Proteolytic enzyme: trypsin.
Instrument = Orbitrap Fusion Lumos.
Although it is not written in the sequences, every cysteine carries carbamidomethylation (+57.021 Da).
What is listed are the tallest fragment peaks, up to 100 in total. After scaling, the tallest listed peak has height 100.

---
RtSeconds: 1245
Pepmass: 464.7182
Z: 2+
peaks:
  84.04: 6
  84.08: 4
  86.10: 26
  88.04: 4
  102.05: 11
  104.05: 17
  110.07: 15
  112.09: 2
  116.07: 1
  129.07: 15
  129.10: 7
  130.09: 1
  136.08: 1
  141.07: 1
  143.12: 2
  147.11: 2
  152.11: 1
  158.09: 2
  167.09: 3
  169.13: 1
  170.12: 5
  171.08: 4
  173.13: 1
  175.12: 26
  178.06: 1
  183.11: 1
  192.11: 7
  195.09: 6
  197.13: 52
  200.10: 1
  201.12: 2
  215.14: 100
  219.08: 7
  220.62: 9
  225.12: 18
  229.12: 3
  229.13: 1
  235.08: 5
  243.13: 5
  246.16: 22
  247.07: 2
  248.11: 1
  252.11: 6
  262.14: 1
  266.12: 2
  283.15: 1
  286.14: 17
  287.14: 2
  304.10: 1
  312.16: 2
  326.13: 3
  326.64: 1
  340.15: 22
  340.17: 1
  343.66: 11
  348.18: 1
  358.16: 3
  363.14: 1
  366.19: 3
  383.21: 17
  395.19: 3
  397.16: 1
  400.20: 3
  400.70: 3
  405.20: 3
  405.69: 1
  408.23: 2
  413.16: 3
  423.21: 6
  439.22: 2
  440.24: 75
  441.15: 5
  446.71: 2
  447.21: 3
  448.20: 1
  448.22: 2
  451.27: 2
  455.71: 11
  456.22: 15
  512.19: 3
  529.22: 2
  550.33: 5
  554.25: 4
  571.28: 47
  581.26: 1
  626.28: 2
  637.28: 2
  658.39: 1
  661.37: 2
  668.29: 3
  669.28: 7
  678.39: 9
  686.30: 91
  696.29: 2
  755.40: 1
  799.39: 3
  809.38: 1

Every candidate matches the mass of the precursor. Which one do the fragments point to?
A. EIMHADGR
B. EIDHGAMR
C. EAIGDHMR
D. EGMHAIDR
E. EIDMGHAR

(E)
Looking at matched b and y ions, we get 6 for A, 10 for B, 3 for C, 3 for D and 13 for E.

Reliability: secure
Ion assignments:
84.04	imm E-H2O
86.10	imm L/I
88.04	imm D
102.05	a1+
104.05	imm M
110.07	imm H
112.09	imm R-NH3
158.09	y1-NH3+
167.09	int(GH-CO)
175.12	y1+
195.09	int(GH)
201.12	int(ID-CO)
215.14	a2+
219.08	int(DM-CO)
220.62	y4++
225.12	b2-H2O+
229.12	int(ID)
229.13	y2-NH3+
243.13	b2+
246.16	y2+
247.07	int(DM)
266.12	int(GHA)
286.14	y5++
304.10	int(DMG)
326.13	int(MGH)
340.15	b3-H2O+
343.66	y6++
358.16	b3+
366.19	y3-NH3+
383.21	y3+
397.16	int(MGHA)
400.20	y7++
423.21	y4-NH3+
440.24	y4+
441.15	int(DMGH)
455.71	parent-H2O++
554.25	y5-NH3+
571.28	y5+
668.29	y6-H2O+
669.28	y6-NH3+
686.30	y6+
799.39	y7+